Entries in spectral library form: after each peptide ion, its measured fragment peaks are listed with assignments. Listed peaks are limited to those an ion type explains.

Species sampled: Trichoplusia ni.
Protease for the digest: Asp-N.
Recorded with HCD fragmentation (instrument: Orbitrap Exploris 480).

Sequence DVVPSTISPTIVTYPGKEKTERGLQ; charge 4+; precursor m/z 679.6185
136.076 | 15 = Imm-Y
147.077 | 7 = y1
157.097 | 10 = internal-PS-CO
185.092 | 12 = internal-PS
187.108 | 74 = a2
201.124 | 9 = internal-IS
215.103 | 100 = b2
268.129 | 24 = internal-PST-H2O
286.141 | 16 = internal-PST
314.172 | 13 = b3
399.225 | 10 = internal-PSTI
486.260 | 8 = internal-PSTIS
536.293 | 6 = y9-NH3²⁺
621.843 | 54 = y11²⁺
703.380 | 21 = y6
753.901 | 31 = y13²⁺
803.438 | 28 = y14²⁺
859.980 | 9 = y15²⁺
860.480 | 14 = y15²⁺ M+1
959.030 | 28 = y17²⁺
1002.544 | 36 = y18²⁺
1109.608 | 10 = y20²⁺
1153.124 | 11 = y21²⁺
1153.624 | 20 = y21²⁺ M+1
1242.680 | 41 = y11
1405.743 | 9 = y12
1506.796 | 12 = y13
1507.788 | 13 = y13 M+1
How sure: very strong

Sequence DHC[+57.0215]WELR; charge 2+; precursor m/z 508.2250
158.093 | 15 = y1-NH3
159.092 | 19 = Imm-W
175.119 | 32 = y1
225.099 | 25 = a2
235.083 | 11 = b2-H2O
253.094 | 70 = b2
288.203 | 37 = y2
413.124 | 13 = b3
450.711 | 32 = y6²⁺
476.160 | 8 = internal-C[+57.0215]WE
499.220 | 16 = parent-H2O²⁺
603.327 | 46 = y4
763.357 | 100 = y5
How sure: very strong

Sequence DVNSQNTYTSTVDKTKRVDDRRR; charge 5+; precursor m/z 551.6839
136.076 | 36 = Imm-Y
174.088 | 7 = internal-NS-CO
175.120 | 12 = y1
187.108 | 100 = a2
202.082 | 7 = internal-NS
215.102 | 17 = b2
216.099 | 9 = internal-SQ
244.165 | 18 = y3²⁺
292.673 | 6 = y4-H2O²⁺
301.678 | 30 = y4²⁺
329.146 | 4 = b3
330.142 | 4 = internal-NSQ
416.180 | 4 = b4
443.933 | 7 = y10³⁺
548.985 | 3 = y13³⁺
577.992 | 22 = y14³⁺
611.675 | 31 = y15³⁺
665.395 | 4 = y10²⁺
666.030 | 16 = y16³⁺
699.714 | 11 = y17³⁺
737.727 | 6 = y18³⁺
738.058 | 10 = y18³⁺ M+1
759.324 | 4 = b7
How sure: very strong

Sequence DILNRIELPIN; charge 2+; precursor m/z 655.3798
133.061 | 44 = y1
183.150 | 46 = internal-LP-CO
201.124 | 30 = a2
211.144 | 39 = internal-LP
215.140 | 5 = internal-IE-CO
228.135 | 2 = y2-H2O
229.118 | 13 = b2
243.134 | 3 = internal-IE
246.145 | 7 = y2
326.172 | 9 = y3-NH3
342.203 | 2 = b3
343.198 | 39 = y3
427.741 | 5 = b7²⁺
456.282 | 4 = y4
476.266 | 7 = y8-NH3²⁺
484.284 | 3 = b8²⁺
513.279 | 2 = internal-NRIE
532.810 | 5 = b9²⁺
612.348 | 6 = b5
697.433 | 2 = a6
725.433 | 6 = b6
826.485 | 11 = a7
854.474 | 84 = b7
939.565 | 27 = a8
950.538 | 2 = b8-NH3
951.526 | 9 = y8-NH3
967.559 | 100 = b8
1064.611 | 5 = b9
1081.639 | 6 = y9
1149.701 | 30 = a10
1177.695 | 19 = b10
How sure: very strong